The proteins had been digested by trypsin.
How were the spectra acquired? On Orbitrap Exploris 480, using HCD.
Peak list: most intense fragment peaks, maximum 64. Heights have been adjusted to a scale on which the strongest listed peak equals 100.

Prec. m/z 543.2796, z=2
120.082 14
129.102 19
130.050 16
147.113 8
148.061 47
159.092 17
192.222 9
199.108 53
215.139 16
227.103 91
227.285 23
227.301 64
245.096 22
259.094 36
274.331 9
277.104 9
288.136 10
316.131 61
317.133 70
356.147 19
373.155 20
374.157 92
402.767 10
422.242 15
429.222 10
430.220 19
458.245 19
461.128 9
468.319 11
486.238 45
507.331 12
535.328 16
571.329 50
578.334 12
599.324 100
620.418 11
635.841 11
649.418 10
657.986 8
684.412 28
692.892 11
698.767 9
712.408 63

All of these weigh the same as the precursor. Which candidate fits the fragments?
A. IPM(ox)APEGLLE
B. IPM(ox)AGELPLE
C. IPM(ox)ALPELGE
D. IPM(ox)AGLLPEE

D fits best. Ion matches (b and y): 2 for A, 3 for B, 2 for C and 7 for D.

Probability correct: 99%
Annotated peaks:
  130.050 y1-H2O
  148.061 y1
  259.094 y2-H2O
  277.104 y2
  356.147 y3-H2O
  373.155 PM(ox)AG internal
  374.157 y3
  422.242 b5-CH4SO
  429.222 b4
  458.245 a5
  486.238 b5
  535.328 b6-CH4SO
  571.329 a6
  599.324 b6
  684.412 a7
  712.408 b7